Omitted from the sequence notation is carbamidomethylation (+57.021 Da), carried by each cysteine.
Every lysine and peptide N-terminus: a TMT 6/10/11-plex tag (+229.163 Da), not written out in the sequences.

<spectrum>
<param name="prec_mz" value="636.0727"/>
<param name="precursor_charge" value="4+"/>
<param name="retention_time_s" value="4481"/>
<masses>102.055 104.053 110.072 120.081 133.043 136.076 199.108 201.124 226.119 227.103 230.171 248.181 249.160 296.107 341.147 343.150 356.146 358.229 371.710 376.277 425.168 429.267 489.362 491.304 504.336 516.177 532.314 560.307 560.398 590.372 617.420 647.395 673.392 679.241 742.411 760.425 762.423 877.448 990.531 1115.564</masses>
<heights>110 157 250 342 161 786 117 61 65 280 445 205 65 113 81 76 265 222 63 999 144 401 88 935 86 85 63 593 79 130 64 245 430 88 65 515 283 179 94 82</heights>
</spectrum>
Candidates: {"QAMLSPEECYILDN(deam)GVDK": "99%"}
Molecular formula: C104[13C]8H179N23[15N]2O37S2 | Monoisotopic mass: 2540.2544 Da | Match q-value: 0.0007 | Taxon: Oreochromis niloticus | Observed mass: 2540.262 Da | Order not shown by the fragments: P6-E8, C9-I11
Fragment assignments:
* 102.055 = E immonium
* 104.053 = M immonium
* 133.043 = C(cam) immonium
* 136.076 = Y immonium
* 199.108 = internal-PE-28
* 201.124 = internal-LS
* 227.103 = internal-PE
* 230.171 = tag ion
* 356.146 = internal-PEE
* 358.229 = b1
* 376.277 = y1
* 429.267 = b2
* 491.304 = y2
* 516.177 = internal-PEEC
* 532.314 = a3
* 560.307 = b3
* 590.372 = y3
* 647.395 = y4
* 673.392 = b4
* 679.241 = internal-PEECY
* 742.411 = b5-18
* 760.425 = b5
* 762.423 = y5
* 877.448 = y6
* 990.531 = y7
* 1115.564 = b8

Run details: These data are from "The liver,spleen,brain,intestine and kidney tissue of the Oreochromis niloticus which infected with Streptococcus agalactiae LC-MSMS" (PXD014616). The sample under study is from Oreochromis niloticus niloticus. Tissue lysis in urea/SDS, reduction, alkylation, trypsin digestion, TMT labelling, pooling, high-pH reversed-phase fractionation, then nanoLC C18 with Q Exactive MS/MS (m/z 350-1300). Sample details: fraction: 5. Protease: trypsin. Instrument = Q Exactive; fragmentation = HCD.